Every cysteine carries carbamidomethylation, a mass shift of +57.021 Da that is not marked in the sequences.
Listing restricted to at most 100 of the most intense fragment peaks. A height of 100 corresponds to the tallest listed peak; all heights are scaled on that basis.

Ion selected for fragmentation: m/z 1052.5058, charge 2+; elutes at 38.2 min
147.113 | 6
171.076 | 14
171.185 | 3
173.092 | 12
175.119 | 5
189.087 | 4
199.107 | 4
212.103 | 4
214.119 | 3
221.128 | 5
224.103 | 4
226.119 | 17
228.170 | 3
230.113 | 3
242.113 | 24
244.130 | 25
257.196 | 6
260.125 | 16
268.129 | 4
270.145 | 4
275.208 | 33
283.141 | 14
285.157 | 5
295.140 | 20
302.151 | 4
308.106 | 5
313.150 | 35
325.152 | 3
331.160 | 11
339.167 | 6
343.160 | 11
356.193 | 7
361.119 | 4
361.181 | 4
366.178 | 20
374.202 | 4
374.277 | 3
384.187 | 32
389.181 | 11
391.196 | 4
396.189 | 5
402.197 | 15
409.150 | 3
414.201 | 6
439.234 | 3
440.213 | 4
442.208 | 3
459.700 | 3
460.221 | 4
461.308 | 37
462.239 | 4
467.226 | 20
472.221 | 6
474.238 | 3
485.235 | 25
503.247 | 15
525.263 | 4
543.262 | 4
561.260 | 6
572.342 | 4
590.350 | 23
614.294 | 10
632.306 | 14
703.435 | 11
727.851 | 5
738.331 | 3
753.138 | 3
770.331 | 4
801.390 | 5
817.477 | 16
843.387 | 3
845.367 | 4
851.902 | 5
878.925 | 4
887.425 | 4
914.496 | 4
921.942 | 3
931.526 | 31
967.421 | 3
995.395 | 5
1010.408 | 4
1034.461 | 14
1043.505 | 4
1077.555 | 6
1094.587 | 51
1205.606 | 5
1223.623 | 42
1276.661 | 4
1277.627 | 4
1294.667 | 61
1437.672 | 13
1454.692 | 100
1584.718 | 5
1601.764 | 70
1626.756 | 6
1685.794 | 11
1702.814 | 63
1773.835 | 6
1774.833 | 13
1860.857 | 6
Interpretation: AATSATFCAEYNNLESVKK
Match probability: 0.99
Molecular formula: C90H142N24O32S; Monoisotopic mass: 2102.9943 Da; Matched intensity: 76%; Bonds covered: 16 of 18; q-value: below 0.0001; Source protein: glutamate-1-semialdehyde 2,1-aminomutase (PTTT1_LOCUS9835, A0A8J9S1V9); Residues: 158-176; Species: Phaeodactylum tricornutum
Ion assignments: 147.113 -> y1, 275.208 -> y2, 374.277 -> y3, 461.308 -> y4, 590.350 -> y5, 703.435 -> y6, 817.477 -> y7, 931.526 -> y8, 1094.587 -> y9, 1223.623 -> y10, 1294.667 -> y11, 1454.692 -> y12, 727.851 -> y12^2, 1601.764 -> y13, 801.390 -> y13^2, 1702.814 -> y14, 851.902 -> y14^2, 1773.835 -> y15, 887.425 -> y15^2, 1860.857 -> y16, 244.130 -> b3, 331.160 -> b4, 402.197 -> b5, 503.247 -> b6, 1010.408 -> b10, 257.196 -> y2-18, 572.342 -> y5-18, 914.496 -> y8-17, 1077.555 -> y9-17, 1205.606 -> y10-18, 1276.661 -> y11-18, 1277.627 -> y11-17, 1437.672 -> y12-17, 1584.718 -> y13-17, 1685.794 -> y14-17, 843.387 -> y14-17^2, 878.925 -> y15-17^2, 921.942 -> y16-18^2, 226.119 -> b3-18, 313.150 -> b4-18, 384.187 -> b5-18, 485.235 -> b6-18, 632.306 -> b7-18, 374.202 -> a5, 1043.505 -> precursor-18^2, 171.076 -> int. TS-18, 173.092 -> int. AT, 189.087 -> int. TS, 228.170 -> int. VK, 242.113 -> int. ATS-18, 260.125 -> int. ATS, 308.106 -> int. FC, 361.119 -> int. CAE, 409.150 -> int. TFC

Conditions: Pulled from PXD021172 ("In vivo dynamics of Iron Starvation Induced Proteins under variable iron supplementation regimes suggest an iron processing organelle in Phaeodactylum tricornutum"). The sample originates from Phaeodactylum tricornutum. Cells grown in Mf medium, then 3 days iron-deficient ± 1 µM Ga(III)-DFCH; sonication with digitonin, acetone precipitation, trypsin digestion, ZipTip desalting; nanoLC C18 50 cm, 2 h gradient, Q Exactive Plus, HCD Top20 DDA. Recorded for this sample: material: cells. For digestion, trypsin was used. Acquisition instrument: Q Exactive Plus.